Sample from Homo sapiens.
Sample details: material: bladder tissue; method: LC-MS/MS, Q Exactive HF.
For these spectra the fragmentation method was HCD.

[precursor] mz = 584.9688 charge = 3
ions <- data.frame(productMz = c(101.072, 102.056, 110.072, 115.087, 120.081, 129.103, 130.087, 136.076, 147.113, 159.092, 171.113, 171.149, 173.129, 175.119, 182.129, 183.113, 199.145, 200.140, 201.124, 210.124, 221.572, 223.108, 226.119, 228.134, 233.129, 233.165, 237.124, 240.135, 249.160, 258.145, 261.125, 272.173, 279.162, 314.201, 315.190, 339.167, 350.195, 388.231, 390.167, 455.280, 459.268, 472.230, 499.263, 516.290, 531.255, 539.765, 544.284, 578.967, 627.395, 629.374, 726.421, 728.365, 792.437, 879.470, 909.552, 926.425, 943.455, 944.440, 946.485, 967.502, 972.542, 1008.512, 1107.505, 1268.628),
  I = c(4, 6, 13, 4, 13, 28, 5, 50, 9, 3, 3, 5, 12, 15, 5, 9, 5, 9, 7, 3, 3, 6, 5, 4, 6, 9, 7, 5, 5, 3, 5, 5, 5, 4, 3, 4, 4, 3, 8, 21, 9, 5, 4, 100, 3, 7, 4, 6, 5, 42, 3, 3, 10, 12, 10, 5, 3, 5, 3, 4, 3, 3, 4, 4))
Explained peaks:
516.290  y5
136.076  Imm-Y
629.374  y6
175.119  y1
879.470  y8
792.437  y7
459.268  y4
200.140  a2
390.167  internal-PYE
102.056  Imm-E
233.129  internal-PY-CO
578.967  parent-H2O+++
240.135  internal-EK-H2O
944.440  b8-NH3
261.125  internal-PY
472.230  b8-H2O++
101.072  a1
1107.505  b9-NH3
339.167  b3-H2O
1268.628  y11
228.134  b2
499.263  y5-NH3
1008.512  y9
943.455  b8-H2O
388.231  y3
315.190  y6++
258.145  internal-EK
171.113  internal-IG
728.365  b6-NH3
210.124  b2-H2O
Peptide: QVEKPYESYIGANVR
Chance of being right: 0.99
Also possible: -
Matched intensity: 59%
Bond coverage: 10 of 14
Source protein: Vacuolar protein sorting-associated protein 26A (VPS26A, O75436)
Protein's organism: Homo sapiens